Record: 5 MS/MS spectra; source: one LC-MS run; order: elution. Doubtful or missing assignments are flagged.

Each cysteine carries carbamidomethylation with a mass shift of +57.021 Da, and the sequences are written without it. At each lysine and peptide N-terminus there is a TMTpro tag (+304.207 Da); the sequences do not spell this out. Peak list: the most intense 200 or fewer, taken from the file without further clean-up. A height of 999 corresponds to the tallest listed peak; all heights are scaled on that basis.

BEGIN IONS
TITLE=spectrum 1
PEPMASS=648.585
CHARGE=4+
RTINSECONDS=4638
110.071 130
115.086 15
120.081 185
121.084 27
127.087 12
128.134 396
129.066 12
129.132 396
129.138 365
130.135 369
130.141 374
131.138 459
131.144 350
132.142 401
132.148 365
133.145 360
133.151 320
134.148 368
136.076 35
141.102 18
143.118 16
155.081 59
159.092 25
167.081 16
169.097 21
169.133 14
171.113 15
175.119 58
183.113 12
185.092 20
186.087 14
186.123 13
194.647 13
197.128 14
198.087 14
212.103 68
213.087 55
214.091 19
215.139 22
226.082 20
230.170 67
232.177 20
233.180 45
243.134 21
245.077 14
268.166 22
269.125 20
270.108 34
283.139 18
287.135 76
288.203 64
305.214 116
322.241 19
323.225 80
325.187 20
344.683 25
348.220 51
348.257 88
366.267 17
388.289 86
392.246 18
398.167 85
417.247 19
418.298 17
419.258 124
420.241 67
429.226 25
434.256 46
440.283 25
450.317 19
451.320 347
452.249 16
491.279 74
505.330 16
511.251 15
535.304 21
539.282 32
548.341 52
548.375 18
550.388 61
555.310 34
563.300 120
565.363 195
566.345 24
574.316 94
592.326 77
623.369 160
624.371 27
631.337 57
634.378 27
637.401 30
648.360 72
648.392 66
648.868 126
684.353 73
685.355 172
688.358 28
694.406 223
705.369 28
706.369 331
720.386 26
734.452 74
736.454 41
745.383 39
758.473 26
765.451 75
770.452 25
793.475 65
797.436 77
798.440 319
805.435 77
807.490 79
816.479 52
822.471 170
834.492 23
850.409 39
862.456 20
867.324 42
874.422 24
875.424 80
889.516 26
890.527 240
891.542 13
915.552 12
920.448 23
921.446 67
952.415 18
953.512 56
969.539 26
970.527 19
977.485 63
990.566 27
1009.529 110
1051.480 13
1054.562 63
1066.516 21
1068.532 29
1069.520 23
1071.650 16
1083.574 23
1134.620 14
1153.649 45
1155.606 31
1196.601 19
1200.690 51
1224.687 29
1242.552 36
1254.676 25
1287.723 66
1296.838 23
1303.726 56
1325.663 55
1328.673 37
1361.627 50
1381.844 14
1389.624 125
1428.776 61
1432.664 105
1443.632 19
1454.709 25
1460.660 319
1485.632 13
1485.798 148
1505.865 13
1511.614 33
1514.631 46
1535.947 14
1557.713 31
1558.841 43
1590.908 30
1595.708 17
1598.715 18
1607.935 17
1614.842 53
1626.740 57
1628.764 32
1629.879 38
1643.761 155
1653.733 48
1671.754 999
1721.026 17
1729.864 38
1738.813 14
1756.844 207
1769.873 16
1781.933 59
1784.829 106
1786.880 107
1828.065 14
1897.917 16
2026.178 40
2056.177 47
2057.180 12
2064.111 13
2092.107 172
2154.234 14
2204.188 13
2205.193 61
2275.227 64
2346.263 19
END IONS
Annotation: no assignments
Shortlist: none found

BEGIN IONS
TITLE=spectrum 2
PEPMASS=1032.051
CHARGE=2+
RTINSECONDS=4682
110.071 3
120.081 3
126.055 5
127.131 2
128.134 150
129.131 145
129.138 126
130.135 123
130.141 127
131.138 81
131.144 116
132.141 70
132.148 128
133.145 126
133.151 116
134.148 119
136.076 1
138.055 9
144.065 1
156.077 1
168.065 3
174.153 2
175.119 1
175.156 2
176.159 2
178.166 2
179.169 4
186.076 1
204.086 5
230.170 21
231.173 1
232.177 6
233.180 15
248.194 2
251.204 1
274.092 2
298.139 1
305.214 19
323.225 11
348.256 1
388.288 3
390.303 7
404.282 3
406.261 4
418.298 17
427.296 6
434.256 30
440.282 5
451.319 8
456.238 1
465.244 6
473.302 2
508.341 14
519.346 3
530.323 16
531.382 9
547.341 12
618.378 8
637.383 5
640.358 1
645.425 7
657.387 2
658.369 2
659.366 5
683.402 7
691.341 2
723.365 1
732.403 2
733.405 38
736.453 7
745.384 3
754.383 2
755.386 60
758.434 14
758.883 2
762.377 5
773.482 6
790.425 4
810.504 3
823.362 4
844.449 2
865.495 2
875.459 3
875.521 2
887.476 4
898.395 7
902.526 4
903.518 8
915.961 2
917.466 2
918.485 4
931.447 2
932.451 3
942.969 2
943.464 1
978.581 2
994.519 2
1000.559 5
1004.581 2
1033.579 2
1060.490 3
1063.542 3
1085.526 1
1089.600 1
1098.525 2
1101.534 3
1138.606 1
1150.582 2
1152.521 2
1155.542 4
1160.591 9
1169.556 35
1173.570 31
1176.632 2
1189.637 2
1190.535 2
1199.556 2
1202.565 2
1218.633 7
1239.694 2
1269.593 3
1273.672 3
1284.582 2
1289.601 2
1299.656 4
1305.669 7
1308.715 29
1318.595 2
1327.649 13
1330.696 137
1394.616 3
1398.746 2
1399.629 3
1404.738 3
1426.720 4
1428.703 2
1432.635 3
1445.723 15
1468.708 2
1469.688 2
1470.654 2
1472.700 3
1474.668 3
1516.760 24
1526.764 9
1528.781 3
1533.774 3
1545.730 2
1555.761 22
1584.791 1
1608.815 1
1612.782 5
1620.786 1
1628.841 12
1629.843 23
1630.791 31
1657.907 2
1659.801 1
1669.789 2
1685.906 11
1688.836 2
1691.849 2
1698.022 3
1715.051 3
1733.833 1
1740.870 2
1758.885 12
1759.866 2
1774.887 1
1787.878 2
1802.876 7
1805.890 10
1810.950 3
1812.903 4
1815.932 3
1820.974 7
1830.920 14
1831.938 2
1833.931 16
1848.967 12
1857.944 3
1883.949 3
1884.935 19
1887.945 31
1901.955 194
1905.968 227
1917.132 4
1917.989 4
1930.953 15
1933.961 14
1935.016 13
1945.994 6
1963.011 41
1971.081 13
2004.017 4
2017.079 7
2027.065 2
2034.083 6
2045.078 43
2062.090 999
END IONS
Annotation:
| m/z | ion |
|---|---|
| 127.131 | reporter |
| 128.134 | reporter |
| 129.131 | reporter |
| 129.138 | reporter |
| 130.135 | reporter |
| 130.141 | reporter |
| 131.138 | reporter |
| 131.144 | reporter |
| 132.141 | reporter |
| 132.148 | reporter |
| 133.145 | reporter |
| 133.151 | reporter |
| 134.148 | reporter |
| 305.214 | cleaved tag |
| 406.261 | a1 |
| 434.256 | b1 |
| 451.319 | y1 |
| 508.341 | y2 |
| 519.346 | a2 |
| 547.341 | b2 |
| 618.378 | b3 |
| 637.383 | y3 |
| 723.365 | y10²⁺ |
| 733.405 | b4 |
| 736.453 | y4 |
| 758.883 | y11²⁺ |
| 790.425 | b5 |
| 875.521 | a6 |
| 887.476 | y5 |
| 903.518 | b6 |
| 1000.559 | y6 |
| 1063.542 | b7 |
| 1160.591 | y7 |
| 1176.632 | b8 |
| 1273.672 | y8 |
| 1299.656 | a9 |
| 1327.649 | b9 |
| 1330.696 | y9 |
| 1426.720 | b10 |
| 1428.703 | y10-NH3 |
| 1445.723 | y10 |
| 1516.760 | y11 |
| 1555.761 | b11 |
| 1584.791 | a12 |
| 1612.782 | b12 |
| 1629.843 | y12 |
Shortlist:
#1 EIADGLCLEVEGK, carrying a sodium ion in place of a proton (+21.982 Da) at an undetermined site (tentative)

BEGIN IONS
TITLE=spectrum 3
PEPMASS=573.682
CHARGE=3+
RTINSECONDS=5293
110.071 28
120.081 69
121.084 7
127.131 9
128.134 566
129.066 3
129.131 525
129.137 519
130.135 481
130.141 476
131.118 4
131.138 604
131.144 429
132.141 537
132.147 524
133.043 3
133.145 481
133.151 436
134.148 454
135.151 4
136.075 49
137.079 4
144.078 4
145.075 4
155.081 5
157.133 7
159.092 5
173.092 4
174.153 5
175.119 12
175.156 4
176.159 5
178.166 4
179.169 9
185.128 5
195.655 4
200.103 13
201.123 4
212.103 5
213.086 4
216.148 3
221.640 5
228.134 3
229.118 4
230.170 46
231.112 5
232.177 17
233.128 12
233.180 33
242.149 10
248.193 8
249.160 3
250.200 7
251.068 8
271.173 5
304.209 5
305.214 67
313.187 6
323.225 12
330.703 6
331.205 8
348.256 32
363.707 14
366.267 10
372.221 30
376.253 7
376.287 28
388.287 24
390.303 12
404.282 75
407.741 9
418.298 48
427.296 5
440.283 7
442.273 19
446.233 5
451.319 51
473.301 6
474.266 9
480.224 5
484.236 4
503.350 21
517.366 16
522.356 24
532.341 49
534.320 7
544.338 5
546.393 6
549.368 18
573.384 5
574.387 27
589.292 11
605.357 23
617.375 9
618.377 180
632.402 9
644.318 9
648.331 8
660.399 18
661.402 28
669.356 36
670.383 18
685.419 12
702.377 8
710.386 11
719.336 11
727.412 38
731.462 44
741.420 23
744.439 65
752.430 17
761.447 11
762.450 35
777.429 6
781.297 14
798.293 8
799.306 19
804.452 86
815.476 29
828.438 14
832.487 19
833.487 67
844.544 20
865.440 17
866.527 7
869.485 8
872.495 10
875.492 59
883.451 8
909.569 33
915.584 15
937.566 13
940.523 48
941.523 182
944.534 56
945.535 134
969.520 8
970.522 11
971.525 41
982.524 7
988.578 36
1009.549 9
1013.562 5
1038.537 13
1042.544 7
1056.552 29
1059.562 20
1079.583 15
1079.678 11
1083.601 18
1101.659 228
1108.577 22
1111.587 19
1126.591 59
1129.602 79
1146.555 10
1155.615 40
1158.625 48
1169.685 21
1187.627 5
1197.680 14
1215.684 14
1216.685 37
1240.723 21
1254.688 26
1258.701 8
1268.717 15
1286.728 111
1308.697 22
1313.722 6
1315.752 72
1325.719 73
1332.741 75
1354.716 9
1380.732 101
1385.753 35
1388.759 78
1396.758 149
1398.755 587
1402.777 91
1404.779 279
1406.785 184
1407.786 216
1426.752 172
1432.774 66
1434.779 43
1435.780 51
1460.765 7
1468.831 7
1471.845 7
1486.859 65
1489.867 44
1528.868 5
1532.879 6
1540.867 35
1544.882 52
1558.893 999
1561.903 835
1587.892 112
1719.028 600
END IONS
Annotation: no assignments
Shortlist: no peptide assigned

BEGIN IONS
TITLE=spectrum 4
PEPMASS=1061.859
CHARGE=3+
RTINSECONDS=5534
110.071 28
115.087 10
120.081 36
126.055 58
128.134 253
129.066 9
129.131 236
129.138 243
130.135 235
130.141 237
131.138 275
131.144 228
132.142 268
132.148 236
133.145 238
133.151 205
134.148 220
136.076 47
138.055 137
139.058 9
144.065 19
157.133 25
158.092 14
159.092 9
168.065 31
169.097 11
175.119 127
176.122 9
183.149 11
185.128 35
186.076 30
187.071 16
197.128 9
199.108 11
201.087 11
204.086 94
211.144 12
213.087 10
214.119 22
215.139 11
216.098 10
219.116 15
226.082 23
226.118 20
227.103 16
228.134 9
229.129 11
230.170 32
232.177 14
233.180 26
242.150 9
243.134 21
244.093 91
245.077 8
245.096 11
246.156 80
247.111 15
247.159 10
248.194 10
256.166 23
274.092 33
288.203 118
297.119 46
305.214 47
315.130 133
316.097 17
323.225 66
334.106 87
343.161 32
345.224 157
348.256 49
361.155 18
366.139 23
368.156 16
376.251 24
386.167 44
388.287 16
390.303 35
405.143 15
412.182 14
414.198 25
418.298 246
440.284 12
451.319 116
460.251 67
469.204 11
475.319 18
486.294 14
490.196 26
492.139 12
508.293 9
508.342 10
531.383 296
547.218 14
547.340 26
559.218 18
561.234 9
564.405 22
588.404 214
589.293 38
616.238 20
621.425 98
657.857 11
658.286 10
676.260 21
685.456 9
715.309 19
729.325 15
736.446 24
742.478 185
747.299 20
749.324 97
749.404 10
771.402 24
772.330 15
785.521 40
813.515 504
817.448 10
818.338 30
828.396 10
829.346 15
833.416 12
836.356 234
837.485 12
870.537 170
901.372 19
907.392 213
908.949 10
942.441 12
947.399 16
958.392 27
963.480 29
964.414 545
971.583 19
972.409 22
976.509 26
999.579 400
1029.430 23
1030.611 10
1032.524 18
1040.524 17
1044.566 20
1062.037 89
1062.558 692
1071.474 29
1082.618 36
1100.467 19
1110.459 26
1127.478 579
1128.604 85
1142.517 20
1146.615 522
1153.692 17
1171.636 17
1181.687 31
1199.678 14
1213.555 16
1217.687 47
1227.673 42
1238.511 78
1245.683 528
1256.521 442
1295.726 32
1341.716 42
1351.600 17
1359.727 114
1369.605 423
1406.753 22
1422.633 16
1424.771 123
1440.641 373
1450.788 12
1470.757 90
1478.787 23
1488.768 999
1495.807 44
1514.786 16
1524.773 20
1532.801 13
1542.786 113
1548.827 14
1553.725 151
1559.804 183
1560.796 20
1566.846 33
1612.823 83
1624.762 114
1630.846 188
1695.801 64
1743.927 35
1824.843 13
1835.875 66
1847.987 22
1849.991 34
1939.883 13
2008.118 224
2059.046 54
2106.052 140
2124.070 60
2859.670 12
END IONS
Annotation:
| m/z | ion |
|---|---|
| 128.134 | reporter |
| 129.066 | int(GA) |
| 129.131 | reporter |
| 129.138 | reporter |
| 130.135 | reporter |
| 130.141 | reporter |
| 131.138 | reporter |
| 131.144 | reporter |
| 132.142 | reporter |
| 132.148 | reporter |
| 133.145 | reporter |
| 133.151 | reporter |
| 134.148 | reporter |
| 136.076 | immonium Y |
| 157.133 | int(AL-CO) |
| 158.092 | y1-NH3 |
| 175.119 | y1 |
| 176.122 | y1 iso1 |
| 185.128 | int(AL) |
| 187.071 | int(GE) |
| 201.087 | int(EA) |
| 214.119 | int(VN) |
| 215.139 | int(LE-CO) |
| 216.098 | int(GAS) |
| 219.116 | int(M[Oxidation]V-CO) |
| 226.082 | int(NE-H2O) |
| 226.118 | int(PGA) |
| 229.129 | y2-NH3 |
| 243.134 | int(LE) |
| 244.093 | int(NE) |
| 245.077 | int(ED) |
| 245.096 | int(NE) iso1 |
| 246.156 | y2 |
| 247.111 | int(M[Oxidation]V) |
| 247.159 | y2 iso1 |
| 256.166 | int(AAL) |
| 297.119 | int(NEA-H2O) |
| 305.214 | cleaved tag |
| 315.130 | int(NEA) |
| 316.097 | int(GEM[Oxidation]-H2O) |
| 334.106 | int(GEM[Oxidation]) |
| 343.161 | int(VNE) |
| 345.224 | y3 |
| 361.155 | int(M[Oxidation]VN) |
| 386.167 | int(NEAA) |
| 390.303 | a1 |
| 405.143 | int(AGEM[Oxidation]) |
| 412.182 | int(PGAGE) |
| 414.198 | int(VNEA) |
| 418.298 | b1 |
| 460.251 | y4 |
| 490.196 | int(EM[Oxidation]VN) |
| 492.139 | int(SCED) |
| 531.383 | b2 |
| 559.218 | int(PGAGEM[Oxidation]) |
| 588.404 | b3 |
| 589.293 | y5 |
| 685.456 | b4 |
| 742.478 | b5 |
| 749.324 | y6 |
| 785.521 | a6 |
| 813.515 | b6 |
| 818.338 | y7-H2O |
| 836.356 | y7 |
| 870.537 | b7 |
| 907.392 | y8 |
| 964.414 | y9 |
| 971.583 | a8 |
| 999.579 | b8 |
| 1040.524 | prec-CH4SO³⁺ |
| 1082.618 | b9-CH4SO |
| 1110.459 | y10-NH3 |
| 1127.478 | y10 |
| 1128.604 | b9-H2O |
| 1146.615 | b9 |
| 1181.687 | b10-CH4SO |
| 1217.687 | a10 |
| 1227.673 | b10-H2O |
| 1238.511 | y11-H2O |
| 1245.683 | b10 |
| 1256.521 | y11 |
| 1295.726 | b11-CH4SO |
| 1341.716 | b11-H2O |
| 1351.600 | y12-H2O |
| 1359.727 | b11 |
| 1369.605 | y12 |
| 1422.633 | y13-H2O |
| 1424.771 | b12-CH4SO |
| 1440.641 | y13 |
| 1470.757 | b12-H2O |
| 1488.768 | b12 |
| 1495.807 | b13-CH4SO |
| 1542.786 | b13-NH3 |
| 1553.725 | y14 |
| 1559.804 | b13 |
| 1560.796 | b13 iso1 |
| 1566.846 | b14-CH4SO |
| 1612.823 | b14-H2O |
| 1624.762 | y15 |
| 1630.846 | b14 |
| 1695.801 | y16 |
| 1743.927 | b15 |
| 1824.843 | y17 |
Shortlist:
#1 ILGPGAGEM[Oxidation]VNEAALALEYGASCEDVAR (confident)
Elemental formula: C129[13C]7H220N34[15N]2O47S2; Organism: Rattus norvegicus; Specificity: one end was not made by the enzyme; Residues the ladder does not order: none

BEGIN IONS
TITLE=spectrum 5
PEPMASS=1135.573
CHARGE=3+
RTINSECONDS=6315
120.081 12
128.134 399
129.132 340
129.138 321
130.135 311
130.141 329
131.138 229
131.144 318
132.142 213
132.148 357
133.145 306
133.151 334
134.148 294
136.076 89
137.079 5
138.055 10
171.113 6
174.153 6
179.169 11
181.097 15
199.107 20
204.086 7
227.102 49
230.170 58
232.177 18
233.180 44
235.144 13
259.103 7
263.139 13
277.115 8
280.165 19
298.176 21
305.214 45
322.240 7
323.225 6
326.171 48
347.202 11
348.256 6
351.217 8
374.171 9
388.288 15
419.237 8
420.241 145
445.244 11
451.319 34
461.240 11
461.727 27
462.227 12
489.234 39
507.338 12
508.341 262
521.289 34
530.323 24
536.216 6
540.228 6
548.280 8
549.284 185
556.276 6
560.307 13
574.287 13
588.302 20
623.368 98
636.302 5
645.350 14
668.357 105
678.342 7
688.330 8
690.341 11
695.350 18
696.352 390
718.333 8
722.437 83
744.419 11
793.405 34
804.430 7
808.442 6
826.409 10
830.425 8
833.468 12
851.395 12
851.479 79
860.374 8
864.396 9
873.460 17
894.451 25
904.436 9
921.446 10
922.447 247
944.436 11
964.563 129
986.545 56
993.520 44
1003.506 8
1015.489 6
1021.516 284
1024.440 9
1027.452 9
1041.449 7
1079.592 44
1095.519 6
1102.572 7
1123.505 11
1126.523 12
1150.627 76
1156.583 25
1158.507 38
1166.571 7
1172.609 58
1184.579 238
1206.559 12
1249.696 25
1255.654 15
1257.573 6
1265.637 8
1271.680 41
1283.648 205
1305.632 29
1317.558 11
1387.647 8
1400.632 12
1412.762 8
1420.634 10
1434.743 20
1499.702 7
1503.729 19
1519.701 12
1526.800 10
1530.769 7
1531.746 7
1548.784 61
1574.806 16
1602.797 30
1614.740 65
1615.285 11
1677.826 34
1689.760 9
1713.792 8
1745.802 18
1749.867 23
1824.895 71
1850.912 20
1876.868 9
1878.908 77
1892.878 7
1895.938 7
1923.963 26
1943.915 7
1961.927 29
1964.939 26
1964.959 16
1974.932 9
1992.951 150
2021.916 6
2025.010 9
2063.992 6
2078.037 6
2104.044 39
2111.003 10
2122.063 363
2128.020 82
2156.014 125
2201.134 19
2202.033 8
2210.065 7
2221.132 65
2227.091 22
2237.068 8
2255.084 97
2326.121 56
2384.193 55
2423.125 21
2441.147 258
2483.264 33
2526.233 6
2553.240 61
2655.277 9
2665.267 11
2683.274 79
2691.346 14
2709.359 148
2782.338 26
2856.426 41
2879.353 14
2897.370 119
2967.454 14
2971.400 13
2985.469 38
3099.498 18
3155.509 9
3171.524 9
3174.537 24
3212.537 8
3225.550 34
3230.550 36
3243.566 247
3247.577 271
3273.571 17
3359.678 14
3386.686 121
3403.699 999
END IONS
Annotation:
| m/z | ion |
|---|---|
| 120.081 | immonium F |
| 128.134 | reporter |
| 129.132 | reporter |
| 129.138 | reporter |
| 130.135 | reporter |
| 130.141 | reporter |
| 131.138 | reporter |
| 131.144 | reporter |
| 132.142 | reporter |
| 132.148 | reporter |
| 133.145 | reporter |
| 133.151 | reporter |
| 134.148 | reporter |
| 136.076 | immonium Y |
| 137.079 | immonium Y iso1 |
| 171.113 | int(VA) |
| 181.097 | int(PT-H2O) |
| 199.107 | int(PT) |
| 227.102 | int(PE) |
| 235.144 | int(VY-CO) |
| 263.139 | int(VY) |
| 280.165 | int(VPT-H2O) |
| 298.176 | int(VPT) |
| 305.214 | cleaved tag |
| 326.171 | int(PEV) |
| 374.171 | int(EFP) |
| 420.241 | b1 |
| 445.244 | int(PTVF) |
| 451.319 | y1 |
| 461.240 | int(YVPT) |
| 489.234 | int(PEVY) |
| 508.341 | y2 |
| 521.289 | a2 |
| 549.284 | b2 |
| 588.302 | int(PEVYV) |
| 623.368 | y3 |
| 668.357 | a3 |
| 678.342 | b3-H2O |
| 696.352 | b3 |
| 722.437 | y4 |
| 793.405 | b4 |
| 833.468 | y5-H2O |
| 851.479 | y5 |
| 894.451 | a5 |
| 904.436 | b5-H2O |
| 922.447 | b5 |
| 964.563 | y6 |
| 993.520 | a6 |
| 1003.506 | b6-H2O |
| 1021.516 | b6 |
| 1079.592 | y7 |
| 1150.627 | y8 |
| 1156.583 | a7 |
| 1166.571 | b7-H2O |
| 1184.579 | b7 |
| 1249.696 | y9 |
| 1255.654 | a8 |
| 1265.637 | b8-H2O |
| 1283.648 | b8 |
| 1412.762 | y10 |
| 1526.800 | y11 |
| 1677.826 | y12 |
| 1824.895 | y13 |
| 1850.912 | a13 |
| 1878.908 | b13 |
| 1923.963 | y14 |
| 1964.959 | a14 |
| 1974.932 | b14-H2O |
| 1992.951 | b14 |
| 2025.010 | y15 |
| 2104.044 | y16-H2O |
| 2122.063 | y16 |
| 2128.020 | a15 |
| 2156.014 | b15 |
| 2221.132 | y17 |
| 2227.091 | a16 |
| 2237.068 | b16-H2O |
| 2255.084 | b16 |
| 2326.121 | b17 |
| 2384.193 | y18 |
| 2423.125 | b18-H2O |
| 2441.147 | b18 |
| 2483.264 | y19 |
| 2655.277 | a20 |
| 2665.267 | b20-H2O |
| 2683.274 | b20 |
| 2691.346 | y21-H2O |
| 2709.359 | y21 |
| 2782.338 | b21 |
| 2856.426 | y22 |
| 2879.353 | b22-H2O |
| 2897.370 | b22 |
| 2967.454 | y23-H2O |
| 2985.469 | y23 |
Shortlist:
#1 DEFPEVYVPTVFENYVADIEVDGK + a sodium ion in place of a proton (+21.982 Da) (site open) (fairly confident)
Organism: Rattus norvegicus

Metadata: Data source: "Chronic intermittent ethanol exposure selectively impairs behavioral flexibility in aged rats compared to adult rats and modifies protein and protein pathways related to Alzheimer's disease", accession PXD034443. Material from Rattus norvegicus was analysed. Conditions of this sample: material: hippocampus; time: aged (70 weeks old at start); tmt mix: ethanol gavage and water gavage rats; fraction: 19. Digestion was done with trypsin. MS instrument: Q Exactive HF.